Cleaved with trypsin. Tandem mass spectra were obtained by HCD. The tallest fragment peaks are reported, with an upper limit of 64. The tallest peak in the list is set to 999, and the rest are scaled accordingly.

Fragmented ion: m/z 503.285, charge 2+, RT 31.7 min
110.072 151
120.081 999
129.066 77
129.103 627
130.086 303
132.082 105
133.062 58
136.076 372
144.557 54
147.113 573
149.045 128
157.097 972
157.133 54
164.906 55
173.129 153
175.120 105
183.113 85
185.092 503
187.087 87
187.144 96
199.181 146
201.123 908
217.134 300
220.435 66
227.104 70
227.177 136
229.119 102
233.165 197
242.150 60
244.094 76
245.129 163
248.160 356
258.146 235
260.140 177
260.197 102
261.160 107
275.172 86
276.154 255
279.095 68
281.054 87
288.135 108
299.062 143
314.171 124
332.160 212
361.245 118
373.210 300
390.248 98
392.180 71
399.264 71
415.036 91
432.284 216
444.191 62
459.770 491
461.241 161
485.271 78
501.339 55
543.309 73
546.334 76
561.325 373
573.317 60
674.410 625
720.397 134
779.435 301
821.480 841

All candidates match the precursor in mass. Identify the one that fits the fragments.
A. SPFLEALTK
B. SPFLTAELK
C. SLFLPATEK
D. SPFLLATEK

A (SPFLEALTK).

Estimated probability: 0.99
Peak labels: 120.081 (immonium F), 129.103 (y1-H2O), 130.086 (y1-NH3), 147.113 (y1), 157.097 (a2), 185.092 (b2), 217.134 (PF-CO internal), 233.165 (FL-CO internal), 245.129 (PF internal), 248.160 (y2), 261.160 (FL internal), 314.171 (LEA internal), 332.160 (b3), 361.245 (y3), 432.284 (y4), 459.770 (y8++), 461.241 (FLEA internal), 543.309 (y5-H2O), 561.325 (y5), 674.410 (y6), 821.480 (y7)